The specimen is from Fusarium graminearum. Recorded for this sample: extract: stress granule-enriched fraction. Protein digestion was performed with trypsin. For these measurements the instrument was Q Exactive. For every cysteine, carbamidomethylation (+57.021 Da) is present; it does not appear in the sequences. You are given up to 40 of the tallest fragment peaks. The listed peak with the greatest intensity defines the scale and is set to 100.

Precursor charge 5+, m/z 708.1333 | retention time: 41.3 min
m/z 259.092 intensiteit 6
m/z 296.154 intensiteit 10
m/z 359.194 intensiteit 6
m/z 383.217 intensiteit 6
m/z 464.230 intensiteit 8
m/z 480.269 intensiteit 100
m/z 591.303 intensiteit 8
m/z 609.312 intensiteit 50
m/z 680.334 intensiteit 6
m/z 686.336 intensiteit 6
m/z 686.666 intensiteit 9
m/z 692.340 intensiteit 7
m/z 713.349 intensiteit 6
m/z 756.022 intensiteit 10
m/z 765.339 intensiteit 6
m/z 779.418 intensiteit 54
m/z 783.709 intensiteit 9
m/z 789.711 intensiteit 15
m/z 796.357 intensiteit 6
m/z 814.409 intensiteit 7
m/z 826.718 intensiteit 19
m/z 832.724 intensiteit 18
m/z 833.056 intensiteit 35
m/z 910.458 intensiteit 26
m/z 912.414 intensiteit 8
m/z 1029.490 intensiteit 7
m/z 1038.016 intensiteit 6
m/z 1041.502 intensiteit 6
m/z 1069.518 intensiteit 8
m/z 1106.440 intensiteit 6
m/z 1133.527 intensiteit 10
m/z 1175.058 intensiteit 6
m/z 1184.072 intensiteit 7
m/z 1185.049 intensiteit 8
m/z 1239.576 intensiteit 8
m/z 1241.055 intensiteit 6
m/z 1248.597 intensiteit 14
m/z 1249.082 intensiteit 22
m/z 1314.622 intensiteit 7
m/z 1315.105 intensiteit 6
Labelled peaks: 383.22 is y3 +AHR; 480.27 is y4 +P; 609.31 is y5 +E; 779.42 is y7 +AV; 910.46 is y8 +M; 1041.50 is y9 +M; 1315.11 is y22++; 1038.02 is b18++; 692.34 is b18+++; 1184.07 is b20++ +YE; 789.71 is b20+++; 832.72 is b21+++ +E; 591.30 is y5-H2O; 296.15 is y5-H2O++; 1029.49 is b18-NH3++; 1175.06 is b20-H2O++; 1239.58 is b21-H2O++; 259.09 is internal EE; 833.06 is b21+++ isotope
Top hit: ETPHIQTTKPAWPHEGYTYEEMMAVEPAHR
Reliability: 0.90
Mass error: +0.3 ppm | Bond coverage: 9 of 29 | Taxon: Gibberella zeae | Precursor neutral mass: 3535.630 Da | Order not fixed by the main ion series: E1-T8, K9-T18, Y19-E20, A24-V25, A28-R30